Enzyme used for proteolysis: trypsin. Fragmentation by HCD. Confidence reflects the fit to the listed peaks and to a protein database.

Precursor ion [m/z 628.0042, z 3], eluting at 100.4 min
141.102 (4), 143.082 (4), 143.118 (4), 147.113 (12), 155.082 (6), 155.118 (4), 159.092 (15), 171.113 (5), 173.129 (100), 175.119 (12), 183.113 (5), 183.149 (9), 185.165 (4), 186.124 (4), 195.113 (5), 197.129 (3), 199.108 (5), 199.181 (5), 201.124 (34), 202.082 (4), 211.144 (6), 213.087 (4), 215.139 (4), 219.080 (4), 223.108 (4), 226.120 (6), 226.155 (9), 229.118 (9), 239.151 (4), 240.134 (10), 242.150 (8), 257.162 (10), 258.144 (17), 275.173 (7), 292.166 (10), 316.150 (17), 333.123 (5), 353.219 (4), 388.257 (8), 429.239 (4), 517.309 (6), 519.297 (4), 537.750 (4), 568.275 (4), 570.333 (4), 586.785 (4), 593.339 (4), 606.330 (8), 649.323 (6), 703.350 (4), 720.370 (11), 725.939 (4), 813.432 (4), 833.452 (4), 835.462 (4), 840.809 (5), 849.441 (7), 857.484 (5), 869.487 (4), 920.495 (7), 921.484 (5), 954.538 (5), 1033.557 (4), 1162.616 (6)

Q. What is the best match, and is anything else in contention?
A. SLDLYKELSLNSMLQK
Est. probability: 0.99

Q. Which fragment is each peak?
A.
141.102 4 ?
143.082 4 ?
143.118 4 ?
147.113 12 y(1)
155.082 6 ?
155.118 4 ?
159.092 15 ?
171.113 5 ?
173.129 100 a(2)
175.119 12 ?
183.113 5 b(2)-H2O
183.149 9 ?
185.165 4 ?
186.124 4 ?
195.113 5 ?
197.129 3 ?
199.108 5 ?
199.181 5 ?
201.124 34 b(2)
202.082 4 NS internal
211.144 6 ?
213.087 4 ?
215.139 4 ?
219.080 4 SM internal
223.108 4 ?
226.120 6 ?
226.155 9 ?
229.118 9 LD internal
239.151 4 ?
240.134 10 ?
242.150 8 LQ internal
257.162 10 y(2)-H2O
258.144 17 y(2)-NH3
275.173 7 y(2)
292.166 10 YK internal
316.150 17 b(3)
333.123 5 NSM internal
353.219 4 ?
388.257 8 y(3)
429.239 4 b(4)
517.309 6 ?
519.297 4 y(4)
537.750 4 ?
568.275 4 ?
570.333 4 ?
586.785 4 ?
593.339 4 ?
606.330 8 y(5)
649.323 6 ?
703.350 4 y(6)-NH3
720.370 11 y(6)
725.939 4 ?
813.432 4 ?
833.452 4 y(7)
835.462 4 ?
840.809 5 ?
849.441 7 b(7)
857.484 5 ?
869.487 4 ?
920.495 7 y(8)
921.484 5 ?
954.538 5 ?
1033.557 4 y(9)
1162.616 6 b(10)

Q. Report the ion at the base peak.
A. The ion a(2) accounts for m/z 173.129: the first 2 residues (SL), charge 1+, minus CO.

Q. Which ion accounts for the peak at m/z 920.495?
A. m/z 920.495, ion y(8), the last 8 residues (SLNSMLQK), charge 1+.